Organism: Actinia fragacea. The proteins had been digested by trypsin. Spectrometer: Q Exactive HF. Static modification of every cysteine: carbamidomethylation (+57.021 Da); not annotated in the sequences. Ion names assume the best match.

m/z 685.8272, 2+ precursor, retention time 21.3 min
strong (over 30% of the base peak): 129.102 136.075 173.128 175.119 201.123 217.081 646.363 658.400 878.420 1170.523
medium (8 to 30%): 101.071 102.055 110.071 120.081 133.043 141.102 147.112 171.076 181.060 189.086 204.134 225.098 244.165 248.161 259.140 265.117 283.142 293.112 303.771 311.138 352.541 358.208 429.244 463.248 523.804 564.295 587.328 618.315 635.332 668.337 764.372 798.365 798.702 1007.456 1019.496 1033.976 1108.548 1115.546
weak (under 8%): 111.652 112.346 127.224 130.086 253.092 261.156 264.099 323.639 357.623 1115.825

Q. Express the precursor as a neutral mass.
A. M = (m/z − 1.00728) × 2 = 1369.640 Da.

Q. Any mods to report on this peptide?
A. None to report.

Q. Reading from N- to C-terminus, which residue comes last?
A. Lysine, i.e. K.

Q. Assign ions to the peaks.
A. 102.055: imm. E, 129.102: y1-18, 130.086: y1-17, 136.075: imm. Y, 147.112: y1, 173.128: a2, 201.123: b2, 248.161: y2, 463.248: y4, 564.295: y5, 618.315: y6-17, 635.332: y6, 764.372: y7, 878.420: y8, 1007.456: y9, 1170.523: y10

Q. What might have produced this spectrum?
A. SLYENEATNTTK (99%)

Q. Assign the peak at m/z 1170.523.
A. mz=1170.523; ion=y10; description=the last 10 residues (YENEATNTTK), charge 1+

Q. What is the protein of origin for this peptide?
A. Kinesin-like protein KIF16B (LOC116308388, A0A6P8J3R7, Actinia tenebrosa), residues 401 to 412.